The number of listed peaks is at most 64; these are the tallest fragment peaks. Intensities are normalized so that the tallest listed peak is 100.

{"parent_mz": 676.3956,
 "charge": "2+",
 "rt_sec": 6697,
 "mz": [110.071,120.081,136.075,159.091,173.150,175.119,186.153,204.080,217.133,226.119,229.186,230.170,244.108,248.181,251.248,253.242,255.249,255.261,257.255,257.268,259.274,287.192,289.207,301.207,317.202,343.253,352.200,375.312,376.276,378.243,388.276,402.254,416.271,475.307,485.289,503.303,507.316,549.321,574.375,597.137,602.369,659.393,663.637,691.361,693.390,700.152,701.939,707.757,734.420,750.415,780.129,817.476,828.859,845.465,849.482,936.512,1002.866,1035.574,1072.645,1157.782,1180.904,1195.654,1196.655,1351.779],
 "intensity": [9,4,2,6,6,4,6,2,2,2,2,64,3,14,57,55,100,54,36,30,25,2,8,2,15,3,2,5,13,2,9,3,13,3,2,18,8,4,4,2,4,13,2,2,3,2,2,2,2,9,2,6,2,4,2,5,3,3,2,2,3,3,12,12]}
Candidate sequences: {"[TMT6plex]-SVSVGWMK[TMT6plex]": "secure, 99%"}
Mods: a TMT 6/10/11-plex tag on the N-terminus and a TMT 6/10/11-plex tag on K8
Elemental formula: C56[13C]8H104N12[15N]2O15S
Monoisotopic mass: 1350.7735 Da
Bonds covered: 7 of 7
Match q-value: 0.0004
Neutral mass: 1350.777 Da
Residues the ladder does not order: none
Assignments:
159.091,immonium W
230.170,tag ion
289.207,a1
317.202,b1
376.276,y1
388.276,a2
416.271,b2
475.307,a3
485.289,b3-H2O
503.303,b3
507.316,y2
574.375,a4
602.369,b4
659.393,b5
693.390,y3
750.415,y4
817.476,a6
845.465,b6
849.482,y5
936.512,y6
1035.574,y7
1351.779,prec

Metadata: The specimen is from Cyprinodon variegatus. Sample details: run type: fraction series; material: liver; sex: male; TMT mix: 5 ethinyl estradiol 100 ng/L pools and 5 solvent control (DMSO) pools; time: 7 days exposure. Protease: trypsin. MS instrument: LTQ Orbitrap Elite.